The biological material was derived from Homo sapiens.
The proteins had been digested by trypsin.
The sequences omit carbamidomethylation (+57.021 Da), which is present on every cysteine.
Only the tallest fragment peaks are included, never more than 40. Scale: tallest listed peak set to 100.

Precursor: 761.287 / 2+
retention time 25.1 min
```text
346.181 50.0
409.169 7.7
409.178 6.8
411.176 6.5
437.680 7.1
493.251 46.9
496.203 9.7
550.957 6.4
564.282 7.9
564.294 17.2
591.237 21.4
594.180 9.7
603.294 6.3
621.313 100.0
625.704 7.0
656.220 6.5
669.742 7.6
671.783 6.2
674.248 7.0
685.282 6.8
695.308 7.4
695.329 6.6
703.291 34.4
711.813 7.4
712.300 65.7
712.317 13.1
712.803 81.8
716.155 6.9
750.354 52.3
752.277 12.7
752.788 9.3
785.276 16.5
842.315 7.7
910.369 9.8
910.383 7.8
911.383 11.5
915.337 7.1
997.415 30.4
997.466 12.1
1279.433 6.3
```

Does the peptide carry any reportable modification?
Yes, it has phosphorylation on S3.

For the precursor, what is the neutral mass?
The value is 1520.559 Da, the product of (m/z − 1.00728) and 2.

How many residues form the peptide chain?
Residue count: 14.

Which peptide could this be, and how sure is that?
ELS[+79.9663]DSCEGAFGGGR [0.95]

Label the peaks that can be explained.
346.181 y4, 493.251 y5, 564.294 y6, 591.237 y12-H3PO4++, 594.180 b5-H2O, 621.313 y7, 674.248 b6-H3PO4, 712.300 parent-H3PO4++, 712.803 parent-H3PO4++ isotope, 750.354 y8, 752.277 parent-H2O++, 752.788 parent-NH3++, 910.383 y9, 997.415 y10, 1279.433 y12